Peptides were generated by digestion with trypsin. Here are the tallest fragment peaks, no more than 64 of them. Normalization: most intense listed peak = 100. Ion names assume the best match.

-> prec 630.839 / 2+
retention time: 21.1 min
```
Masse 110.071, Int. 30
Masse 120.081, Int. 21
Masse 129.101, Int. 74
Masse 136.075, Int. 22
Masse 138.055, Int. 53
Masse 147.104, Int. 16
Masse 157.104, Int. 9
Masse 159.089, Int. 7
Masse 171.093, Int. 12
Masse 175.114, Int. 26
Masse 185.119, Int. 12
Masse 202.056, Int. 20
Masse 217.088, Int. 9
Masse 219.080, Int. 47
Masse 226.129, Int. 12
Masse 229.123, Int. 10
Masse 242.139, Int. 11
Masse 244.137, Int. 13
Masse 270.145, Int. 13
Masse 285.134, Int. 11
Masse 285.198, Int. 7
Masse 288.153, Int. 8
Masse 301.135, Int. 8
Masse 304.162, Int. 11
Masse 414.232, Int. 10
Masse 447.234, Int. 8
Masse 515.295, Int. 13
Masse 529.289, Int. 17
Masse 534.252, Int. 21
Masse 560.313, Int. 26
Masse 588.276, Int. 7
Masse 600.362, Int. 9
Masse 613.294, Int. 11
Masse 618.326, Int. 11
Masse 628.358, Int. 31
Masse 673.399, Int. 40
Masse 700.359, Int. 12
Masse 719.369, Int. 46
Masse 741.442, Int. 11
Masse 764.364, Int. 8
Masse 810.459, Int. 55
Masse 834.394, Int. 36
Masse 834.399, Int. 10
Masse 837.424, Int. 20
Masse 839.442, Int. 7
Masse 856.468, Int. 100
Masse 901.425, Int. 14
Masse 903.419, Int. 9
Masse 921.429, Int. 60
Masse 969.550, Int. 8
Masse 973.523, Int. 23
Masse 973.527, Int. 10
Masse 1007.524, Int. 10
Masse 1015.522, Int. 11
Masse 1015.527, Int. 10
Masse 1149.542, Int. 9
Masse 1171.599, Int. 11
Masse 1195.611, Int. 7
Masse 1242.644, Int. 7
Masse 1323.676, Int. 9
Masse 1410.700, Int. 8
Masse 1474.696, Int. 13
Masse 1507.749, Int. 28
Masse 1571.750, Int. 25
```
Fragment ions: {"110.071": "H immonium", "136.075": "Y immonium", "244.137": "y2-H2O", "270.145": "b3-H2O", "288.153": "b3", "447.234": "y4", "560.313": "y5", "588.276": "b5", "673.399": "y6", "810.459": "y7", "973.523": "y8"}
Best hit: SSIYHLLANSR - confident
PTMs: none
Molecular formula: C55H89N17O17
Calculated monoisotopic mass: 1259.6622 Da
Share of listed intensity explained: 20%
Bond coverage: 5 of 10
Measured neutral mass: 1259.663 Da